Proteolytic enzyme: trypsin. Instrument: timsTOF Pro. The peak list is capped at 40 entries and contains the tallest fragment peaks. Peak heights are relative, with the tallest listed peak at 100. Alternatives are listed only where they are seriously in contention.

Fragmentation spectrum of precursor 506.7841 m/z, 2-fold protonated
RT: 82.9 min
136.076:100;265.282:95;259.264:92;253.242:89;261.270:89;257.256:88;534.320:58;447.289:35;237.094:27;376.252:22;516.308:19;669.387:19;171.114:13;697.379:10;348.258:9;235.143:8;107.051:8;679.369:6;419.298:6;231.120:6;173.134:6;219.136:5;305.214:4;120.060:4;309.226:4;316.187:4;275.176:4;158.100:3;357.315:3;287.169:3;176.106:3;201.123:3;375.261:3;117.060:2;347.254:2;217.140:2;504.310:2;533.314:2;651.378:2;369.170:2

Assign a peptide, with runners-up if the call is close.
(+304.21)-AASYPTV
Estimated confidence: 95%

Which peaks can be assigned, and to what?
219.136 -> y2, 316.187 -> y3, 376.252 -> b1, 447.289 -> b2, 534.320 -> b3, 697.379 -> b4, 201.123 -> y2-H2O, 516.308 -> b3-H2O, 679.369 -> b4-H2O, 348.258 -> a1, 419.298 -> a2, 669.387 -> a4, 136.076 -> immonium Y, 305.214 -> cleaved tag

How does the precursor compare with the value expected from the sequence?
The calculated value is m/z 506.7854, and the resulting error is -2.5 ppm.

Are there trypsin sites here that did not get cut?
Missed sites: 0.